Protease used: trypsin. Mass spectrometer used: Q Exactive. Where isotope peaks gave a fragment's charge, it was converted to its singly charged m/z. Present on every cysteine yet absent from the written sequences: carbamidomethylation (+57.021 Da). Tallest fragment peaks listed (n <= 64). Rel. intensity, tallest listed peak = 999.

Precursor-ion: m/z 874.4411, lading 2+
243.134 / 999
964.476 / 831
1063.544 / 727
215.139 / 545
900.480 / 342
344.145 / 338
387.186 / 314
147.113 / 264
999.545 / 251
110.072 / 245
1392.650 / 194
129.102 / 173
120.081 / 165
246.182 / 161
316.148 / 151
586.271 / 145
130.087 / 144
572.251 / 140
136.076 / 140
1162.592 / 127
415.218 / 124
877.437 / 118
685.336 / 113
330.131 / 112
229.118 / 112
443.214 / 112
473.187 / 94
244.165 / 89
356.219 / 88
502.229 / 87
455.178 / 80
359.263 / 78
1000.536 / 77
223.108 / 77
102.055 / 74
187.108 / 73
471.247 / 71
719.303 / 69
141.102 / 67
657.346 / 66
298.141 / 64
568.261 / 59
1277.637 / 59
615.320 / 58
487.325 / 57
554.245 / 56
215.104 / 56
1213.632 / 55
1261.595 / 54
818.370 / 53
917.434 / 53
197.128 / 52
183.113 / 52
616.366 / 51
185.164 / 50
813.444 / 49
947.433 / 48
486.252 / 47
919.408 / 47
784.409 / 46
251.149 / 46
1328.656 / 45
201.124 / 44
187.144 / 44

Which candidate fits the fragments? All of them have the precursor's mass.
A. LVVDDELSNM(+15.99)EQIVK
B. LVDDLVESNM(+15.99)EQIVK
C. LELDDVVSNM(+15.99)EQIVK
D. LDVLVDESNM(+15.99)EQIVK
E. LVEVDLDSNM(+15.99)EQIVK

LELDDVVSNM(+15.99)EQIVK, labeled C. Ion types: b and y; matched: 8 for A, 9 for B, 16 for C, 9 for D and 8 for E.

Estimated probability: 99%
Interpreted peaks:
102.055 → imm E
129.102 → y1-H2O
130.087 → y1-NH3
147.113 → y1
187.108 → internal VS
201.124 → internal LD-CO
215.104 → internal DV
215.139 → a2
229.118 → internal LD
243.134 → b2
246.182 → y2
330.131 → internal DDV
344.145 → internal LDD
356.219 → b3
359.263 → y3
443.214 → internal LDDV
471.247 → b4
473.187 → internal ELDD
487.325 → y4
568.261 → b5-H2O
586.271 → b5
616.366 → y5
657.346 → a6
685.336 → b6
784.409 → b7
813.444 → y7-CH4SO
877.437 → y7
900.480 → y8-CH4SO
964.476 → y8
999.545 → y9-CH4SO
1063.544 → y9
1277.637 → y11
1392.650 → y12